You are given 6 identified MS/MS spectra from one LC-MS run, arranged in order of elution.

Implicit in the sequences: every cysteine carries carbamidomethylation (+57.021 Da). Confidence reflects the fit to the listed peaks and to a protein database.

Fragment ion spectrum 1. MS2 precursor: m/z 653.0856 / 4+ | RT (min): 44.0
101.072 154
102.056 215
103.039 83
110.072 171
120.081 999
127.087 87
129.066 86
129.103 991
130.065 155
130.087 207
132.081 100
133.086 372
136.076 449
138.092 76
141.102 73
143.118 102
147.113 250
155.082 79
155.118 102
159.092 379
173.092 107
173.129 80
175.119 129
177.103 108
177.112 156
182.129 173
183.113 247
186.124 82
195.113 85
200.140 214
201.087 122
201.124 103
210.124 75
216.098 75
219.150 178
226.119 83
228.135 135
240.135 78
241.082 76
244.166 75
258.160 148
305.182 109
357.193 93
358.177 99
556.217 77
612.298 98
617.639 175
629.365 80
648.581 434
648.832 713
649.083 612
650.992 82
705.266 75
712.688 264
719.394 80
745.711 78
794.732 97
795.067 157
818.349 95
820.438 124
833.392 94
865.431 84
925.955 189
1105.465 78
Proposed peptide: QVFVWVGKDSQEEEKTEALTSAK (highly likely, 90%)
PTMs: none
Calculated monoisotopic mass: 2608.3021 Da
Marked peaks:
101.072 154 a1
102.056 215 imm E
103.039 83 ?
110.072 171 ?
120.081 999 imm F
127.087 87 ?
129.066 86 ?
129.103 991 y1-H2O
130.065 155 ?
130.087 207 y1-NH3
132.081 100 ?
133.086 372 ?
136.076 449 ?
138.092 76 ?
141.102 73 ?
143.118 102 ?
147.113 250 y1
155.082 79 ?
155.118 102 ?
159.092 379 imm W
173.092 107 internal EA-CO
173.129 80 ?
175.119 129 ?
177.103 108 ?
177.112 156 ?
182.129 173 ?
183.113 247 ?
186.124 82 internal GK
195.113 85 ?
200.140 214 a2
201.087 122 internal EA
201.124 103 y2-NH3
210.124 75 b2-H2O
216.098 75 internal SQ
219.150 178 ?
226.119 83 ?
228.135 135 b2
240.135 78 ?
241.082 76 ?
244.166 75 ?
258.160 148 ?
305.182 109 y3
357.193 93 b3-H2O
358.177 99 b3-NH3
556.217 77 ?
612.298 98 ?
617.639 175 y17³⁺
629.365 80 ?
648.581 434 precursor-H2O⁴⁺
648.832 713 precursor-NH3⁴⁺
649.083 612 precursor-NH3⁴⁺ iso1
650.992 82 ?
705.266 75 ?
712.688 264 y19³⁺
719.394 80 y7
745.711 78 y20³⁺
794.732 97 y21³⁺
795.067 157 y21³⁺ iso1
818.349 95 ?
820.438 124 y8
833.392 94 y15²⁺
865.431 84 ?
925.955 189 y17²⁺
1105.465 78 ?

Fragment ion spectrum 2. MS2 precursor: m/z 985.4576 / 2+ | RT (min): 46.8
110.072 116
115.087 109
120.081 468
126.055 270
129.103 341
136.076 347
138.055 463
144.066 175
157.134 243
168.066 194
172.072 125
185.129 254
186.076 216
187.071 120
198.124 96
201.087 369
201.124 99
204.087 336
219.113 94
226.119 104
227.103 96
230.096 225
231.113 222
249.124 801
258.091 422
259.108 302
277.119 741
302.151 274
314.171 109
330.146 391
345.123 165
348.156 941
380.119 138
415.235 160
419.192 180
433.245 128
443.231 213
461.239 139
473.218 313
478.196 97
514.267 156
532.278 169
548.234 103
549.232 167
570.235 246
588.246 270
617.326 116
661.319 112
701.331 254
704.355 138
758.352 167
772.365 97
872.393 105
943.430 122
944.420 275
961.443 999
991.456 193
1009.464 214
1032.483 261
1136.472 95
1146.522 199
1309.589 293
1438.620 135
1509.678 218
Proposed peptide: EFAIAEYNAPCSKDLGNA (almost certain, 99%)
PTMs: only the fixed ones
Calculated monoisotopic mass: 1968.8887 Da
Marked peaks:
110.072 116 ?
115.087 109 ?
120.081 468 imm F
126.055 270 ?
129.103 341 ?
136.076 347 imm Y
138.055 463 ?
144.066 175 ?
157.134 243 internal AI-CO
168.066 194 ?
172.072 125 internal GN
185.129 254 internal AI
186.076 216 ?
187.071 120 y2-NH3
198.124 96 ?
201.087 369 internal AE
201.124 99 ?
204.087 336 ?
219.113 94 internal FA
226.119 104 ?
227.103 96 ?
230.096 225 internal PC-CO
231.113 222 ?
249.124 801 a2
258.091 422 internal PC
259.108 302 b2-H2O
277.119 741 b2
302.151 274 ?
314.171 109 internal IAE
330.146 391 b3-H2O
345.123 165 internal PCS
348.156 941 b3
380.119 138 ?
415.235 160 ?
419.192 180 ?
433.245 128 a4
443.231 213 b4-H2O
461.239 139 b4
473.218 313 internal PCSK
478.196 97 internal AEYN
514.267 156 b5-H2O
532.278 169 b5
548.234 103 ?
549.232 167 ?
570.235 246 ?
588.246 270 internal PCSKD
617.326 116 y6
661.319 112 b6
701.331 254 internal PCSKDL
704.355 138 y7
758.352 167 ?
772.365 97 ?
872.393 105 ?
943.430 122 y9-H2O
944.420 275 y9-NH3
961.443 999 y9
991.456 193 b9-H2O
1009.464 214 b9
1032.483 261 y10
1136.472 95 ?
1146.522 199 y11
1309.589 293 y12
1438.620 135 y13
1509.678 218 y14

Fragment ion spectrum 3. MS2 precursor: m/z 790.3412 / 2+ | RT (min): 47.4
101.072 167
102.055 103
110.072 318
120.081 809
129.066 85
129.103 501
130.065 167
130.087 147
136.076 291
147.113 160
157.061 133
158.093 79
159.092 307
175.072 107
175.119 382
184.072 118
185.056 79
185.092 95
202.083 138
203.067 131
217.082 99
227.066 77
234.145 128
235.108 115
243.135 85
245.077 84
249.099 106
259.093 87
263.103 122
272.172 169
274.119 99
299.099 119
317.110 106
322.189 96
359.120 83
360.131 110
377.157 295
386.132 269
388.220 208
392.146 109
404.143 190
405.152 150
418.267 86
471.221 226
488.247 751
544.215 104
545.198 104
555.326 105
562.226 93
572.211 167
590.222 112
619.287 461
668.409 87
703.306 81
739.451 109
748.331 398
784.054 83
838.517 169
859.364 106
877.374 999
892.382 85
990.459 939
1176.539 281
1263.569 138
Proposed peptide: DSNSWIEEMPSER (almost certain, 99%)
PTMs: none
Calculated monoisotopic mass: 1578.6620 Da
Marked peaks:
101.072 167 ?
102.055 103 imm E
110.072 318 ?
120.081 809 ?
129.066 85 ?
129.103 501 ?
130.065 167 ?
130.087 147 ?
136.076 291 ?
147.113 160 ?
157.061 133 ?
158.093 79 y1-NH3
159.092 307 imm W
175.072 107 a2
175.119 382 y1
184.072 118 internal SN-H2O
185.056 79 b2-H2O
185.092 95 internal PS
202.083 138 internal SN
203.067 131 b2
217.082 99 internal SE
227.066 77 ?
234.145 128 ?
235.108 115 ?
243.135 85 internal IE
245.077 84 ?
249.099 106 ?
259.093 87 internal EE
263.103 122 ?
272.172 169 ?
274.119 99 internal SW
299.099 119 b3-H2O
317.110 106 b3
322.189 96 ?
359.120 83 ?
360.131 110 ?
377.157 295 ?
386.132 269 b4-H2O
388.220 208 ?
392.146 109 ?
404.143 190 b4
405.152 150 ?
418.267 86 ?
471.221 226 y4-NH3
488.247 751 y4
544.215 104 ?
545.198 104 ?
555.326 105 ?
562.226 93 a5
572.211 167 b5-H2O
590.222 112 b5
619.287 461 y5
668.409 87 ?
703.306 81 b6
739.451 109 ?
748.331 398 y6
784.054 83 ?
838.517 169 ?
859.364 106 y7-H2O
877.374 999 y7
892.382 85 ?
990.459 939 y8
1176.539 281 y9
1263.569 138 y10

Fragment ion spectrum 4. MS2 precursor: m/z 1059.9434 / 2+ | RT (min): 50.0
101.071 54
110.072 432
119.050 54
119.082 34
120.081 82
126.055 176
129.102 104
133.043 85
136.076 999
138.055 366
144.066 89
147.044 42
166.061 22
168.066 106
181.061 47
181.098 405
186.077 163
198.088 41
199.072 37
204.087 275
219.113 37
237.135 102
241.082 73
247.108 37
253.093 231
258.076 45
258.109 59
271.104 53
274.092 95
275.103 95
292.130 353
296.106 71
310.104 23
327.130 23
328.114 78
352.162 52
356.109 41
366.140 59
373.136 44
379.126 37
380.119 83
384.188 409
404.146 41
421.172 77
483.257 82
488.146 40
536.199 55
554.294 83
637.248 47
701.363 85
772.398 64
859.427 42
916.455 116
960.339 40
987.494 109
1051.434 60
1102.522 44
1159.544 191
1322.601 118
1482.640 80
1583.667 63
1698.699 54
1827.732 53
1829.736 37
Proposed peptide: YQEDTCYGDAGSAFAVHDL (almost certain, 99%)
PTMs: only the fixed ones
Calculated monoisotopic mass: 2117.8636 Da
Marked peaks:
101.071 54 imm Q
110.072 432 imm H
119.050 54 ?
119.082 34 ?
120.081 82 imm F
126.055 176 ?
129.102 104 ?
133.043 85 imm C(cam)
136.076 999 imm Y
138.055 366 ?
144.066 89 ?
147.044 42 ?
166.061 22 ?
168.066 106 ?
181.061 47 ?
181.098 405 ?
186.077 163 ?
198.088 41 ?
199.072 37 ?
204.087 275 ?
219.113 37 internal AF
237.135 102 internal VH
241.082 73 ?
247.108 37 ?
253.093 231 internal HD
258.076 45 ?
258.109 59 internal QE
271.104 53 ?
274.092 95 ?
275.103 95 b2-NH3
292.130 353 b2
296.106 71 ?
310.104 23 ?
327.130 23 ?
328.114 78 ?
352.162 52 internal VHD
356.109 41 ?
366.140 59 ?
373.136 44 internal QED
379.126 37 ?
380.119 83 ?
384.188 409 y3
404.146 41 b3-NH3
421.172 77 b3
483.257 82 y4
488.146 40 ?
536.199 55 b4
554.294 83 y5
637.248 47 b5
701.363 85 y6
772.398 64 y7
859.427 42 y8
916.455 116 y9
960.339 40 b7
987.494 109 y10
1051.434 60 precursor-NH3²⁺
1102.522 44 y11
1159.544 191 y12
1322.601 118 y13
1482.640 80 y14
1583.667 63 y15
1698.699 54 y16
1827.732 53 y17
1829.736 37 ?

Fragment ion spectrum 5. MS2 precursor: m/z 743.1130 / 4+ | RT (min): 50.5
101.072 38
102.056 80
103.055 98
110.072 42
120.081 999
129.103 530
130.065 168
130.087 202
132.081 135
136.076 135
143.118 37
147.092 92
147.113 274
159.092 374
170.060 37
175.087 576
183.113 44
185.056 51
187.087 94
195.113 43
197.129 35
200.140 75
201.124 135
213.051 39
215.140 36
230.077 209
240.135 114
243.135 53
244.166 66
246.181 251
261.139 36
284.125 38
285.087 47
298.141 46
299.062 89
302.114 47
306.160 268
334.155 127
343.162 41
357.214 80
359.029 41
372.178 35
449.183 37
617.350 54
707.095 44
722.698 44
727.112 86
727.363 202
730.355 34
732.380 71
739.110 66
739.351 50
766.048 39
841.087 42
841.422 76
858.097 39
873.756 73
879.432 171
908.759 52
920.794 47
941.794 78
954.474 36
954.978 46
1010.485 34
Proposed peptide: FWDNLEKETEGLRQEM(+15.99)SKDLEEVK (highly likely, 90%)
PTMs: oxidation on M16
Calculated monoisotopic mass: 2968.4124 Da
Marked peaks:
101.072 38 imm Q
102.056 80 imm E
103.055 98 ?
110.072 42 ?
120.081 999 imm F
129.103 530 y1-H2O
130.065 168 ?
130.087 202 y1-NH3
132.081 135 ?
136.076 135 ?
143.118 37 ?
147.092 92 ?
147.113 274 y1
159.092 374 imm W
170.060 37 ?
175.087 576 ?
183.113 44 ?
185.056 51 ?
187.087 94 ?
195.113 43 ?
197.129 35 ?
200.140 75 ?
201.124 135 ?
213.051 39 ?
215.140 36 internal LE-CO
230.077 209 internal DN
240.135 114 ?
243.135 53 internal LE
244.166 66 ?
246.181 251 y2
261.139 36 ?
284.125 38 ?
285.087 47 ?
298.141 46 ?
299.062 89 ?
302.114 47 internal WD
306.160 268 a2
334.155 127 b2
343.162 41 internal DNL
357.214 80 y3-H2O
359.029 41 ?
372.178 35 internal LEE
449.183 37 b3
617.350 54 y5
707.095 44 ?
722.698 44 ?
727.112 86 precursor-CH4SO⁴⁺
727.363 202 precursor-CH4SO⁴⁺ iso1
730.355 34 ?
732.380 71 y6
739.110 66 ?
739.351 50 ?
766.048 39 ?
841.087 42 y21³⁺
841.422 76 y21³⁺ iso1
858.097 39 ?
873.756 73 ?
879.432 171 y22³⁺
908.759 52 b22³⁺
920.794 47 ?
941.794 78 ?
954.474 36 y16²⁺
954.978 46 y16²⁺ iso1
1010.485 34 y17-NH3²⁺

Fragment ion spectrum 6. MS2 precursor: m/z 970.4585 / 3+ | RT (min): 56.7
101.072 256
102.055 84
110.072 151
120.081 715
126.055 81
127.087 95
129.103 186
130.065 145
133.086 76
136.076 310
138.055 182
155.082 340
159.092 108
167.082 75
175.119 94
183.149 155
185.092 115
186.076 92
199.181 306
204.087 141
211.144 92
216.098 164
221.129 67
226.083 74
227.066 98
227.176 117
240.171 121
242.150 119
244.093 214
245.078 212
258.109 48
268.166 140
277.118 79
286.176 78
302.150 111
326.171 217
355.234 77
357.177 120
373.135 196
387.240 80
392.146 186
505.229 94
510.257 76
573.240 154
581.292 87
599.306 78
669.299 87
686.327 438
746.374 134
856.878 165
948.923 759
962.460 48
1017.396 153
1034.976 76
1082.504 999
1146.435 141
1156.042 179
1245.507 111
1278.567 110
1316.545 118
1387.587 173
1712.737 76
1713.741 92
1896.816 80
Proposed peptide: LLQDEFPGIPSPLDAAVECHRGECQA (highly likely, 90%)
PTMs: only the fixed ones
Calculated monoisotopic mass: 2908.3484 Da
Marked peaks:
101.072 256 imm Q
102.055 84 imm E
110.072 151 imm H
120.081 715 imm F
126.055 81 ?
127.087 95 internal PG-CO
129.103 186 ?
130.065 145 ?
133.086 76 ?
136.076 310 ?
138.055 182 ?
155.082 340 internal PG
159.092 108 ?
167.082 75 internal PS-H2O
175.119 94 ?
183.149 155 internal IP-CO
185.092 115 internal PS
186.076 92 ?
199.181 306 a2
204.087 141 ?
211.144 92 internal IP
216.098 164 internal QD-CO
221.129 67 ?
226.083 74 ?
227.066 98 internal DE-H2O
227.176 117 b2
240.171 121 ?
242.150 119 internal LQ
244.093 214 internal QD
245.078 212 internal DE
258.109 48 internal DAA
268.166 140 internal PGI
277.118 79 internal EF
286.176 78 ?
302.150 111 internal FPG
326.171 217 internal PLD
355.234 77 b3
357.177 120 internal LQD
373.135 196 internal QDE
387.240 80 ?
392.146 186 internal DEF
505.229 94 ?
510.257 76 internal PSPLD
573.240 154 ?
581.292 87 b5-H2O
599.306 78 b5
669.299 87 ?
686.327 438 ?
746.374 134 b6
856.878 165 y15²⁺
948.923 759 y17²⁺
962.460 48 ?
1017.396 153 y8
1034.976 76 ?
1082.504 999 y20²⁺
1146.435 141 y9
1156.042 179 y21²⁺
1245.507 111 y10
1278.567 110 ?
1316.545 118 y11
1387.587 173 y12
1712.737 76 y15
1713.741 92 y15 iso1
1896.816 80 y17

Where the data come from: The origin of the sample is Homo sapiens. The study characterizes chondroitin sulfate linkage and heavy-chain cross-linkage region glycopeptides of the inter-alpha-trypsin inhibitor complex (bikunin) from human plasma, urine and cerebrospinal fluid. Tryptic glycopeptides were enriched by strong anion exchange with stepwise NaCl elution, partially depolymerized with chondroitinase ABC, and analyzed by LC-MS/MS under varying HCD conditions, including sodium adduct analysis and beta elimination. Recorded for this sample: material: plasma; extract: strong anion exchange eluate, 1.6 M NaCl, chondroitinase ABC; method: Q Exactive, HCD. Fragmented using HCD.